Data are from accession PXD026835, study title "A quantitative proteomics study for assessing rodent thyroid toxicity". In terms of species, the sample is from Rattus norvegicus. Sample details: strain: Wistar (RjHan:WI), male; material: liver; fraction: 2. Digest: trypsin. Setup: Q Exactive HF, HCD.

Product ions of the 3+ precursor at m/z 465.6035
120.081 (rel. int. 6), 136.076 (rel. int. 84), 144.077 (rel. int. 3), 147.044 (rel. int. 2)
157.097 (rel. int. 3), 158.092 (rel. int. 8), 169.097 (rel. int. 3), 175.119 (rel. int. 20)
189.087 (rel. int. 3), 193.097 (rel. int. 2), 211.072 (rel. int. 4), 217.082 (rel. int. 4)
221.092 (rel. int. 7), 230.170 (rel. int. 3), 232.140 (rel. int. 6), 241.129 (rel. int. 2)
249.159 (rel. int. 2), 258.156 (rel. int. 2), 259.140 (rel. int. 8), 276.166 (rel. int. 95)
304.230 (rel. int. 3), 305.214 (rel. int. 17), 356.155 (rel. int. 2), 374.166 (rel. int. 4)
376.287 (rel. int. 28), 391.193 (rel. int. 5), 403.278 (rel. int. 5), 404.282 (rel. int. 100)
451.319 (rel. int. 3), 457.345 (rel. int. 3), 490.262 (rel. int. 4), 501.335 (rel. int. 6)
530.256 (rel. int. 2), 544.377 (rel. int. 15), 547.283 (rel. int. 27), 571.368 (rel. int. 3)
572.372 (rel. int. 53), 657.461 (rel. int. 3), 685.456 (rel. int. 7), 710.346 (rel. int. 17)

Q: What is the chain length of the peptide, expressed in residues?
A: A total of 10 residues.

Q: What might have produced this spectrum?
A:
1) [TMTpro]-VPAIYGVDTR [99%]

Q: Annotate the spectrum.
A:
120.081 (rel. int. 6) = none, 136.076 (rel. int. 84) = immonium Y, 144.077 (rel. int. 3) = none, 147.044 (rel. int. 2) = none
157.097 (rel. int. 3) = int GV, 158.092 (rel. int. 8) = y1-17, 169.097 (rel. int. 3) = int PA, 175.119 (rel. int. 20) = y1
189.087 (rel. int. 3) = int DT-28, 193.097 (rel. int. 2) = int YG-28, 211.072 (rel. int. 4) = none, 217.082 (rel. int. 4) = int DT
221.092 (rel. int. 7) = int YG, 230.170 (rel. int. 3) = none, 232.140 (rel. int. 6) = none, 241.129 (rel. int. 2) = none
249.159 (rel. int. 2) = none, 258.156 (rel. int. 2) = y2-18, 259.140 (rel. int. 8) = y2-17, 276.166 (rel. int. 95) = y2
304.230 (rel. int. 3) = none, 305.214 (rel. int. 17) = whole tag, 356.155 (rel. int. 2) = none, 374.166 (rel. int. 4) = y3-17
376.287 (rel. int. 28) = a1, 391.193 (rel. int. 5) = y3, 403.278 (rel. int. 5) = none, 404.282 (rel. int. 100) = b1
451.319 (rel. int. 3) = none, 457.345 (rel. int. 3) = none, 490.262 (rel. int. 4) = y4, 501.335 (rel. int. 6) = b2
530.256 (rel. int. 2) = y5-17, 544.377 (rel. int. 15) = a3, 547.283 (rel. int. 27) = y5, 571.368 (rel. int. 3) = none
572.372 (rel. int. 53) = b3, 657.461 (rel. int. 3) = a4, 685.456 (rel. int. 7) = b4, 710.346 (rel. int. 17) = y6

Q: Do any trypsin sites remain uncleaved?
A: No missed cleavages.

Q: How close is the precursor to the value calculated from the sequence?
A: Computed m/z 465.6036, giving -0.2 ppm error.

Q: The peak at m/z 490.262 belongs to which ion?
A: m/z 490.262 is y4: the last 4 residues (VDTR), charge 1+.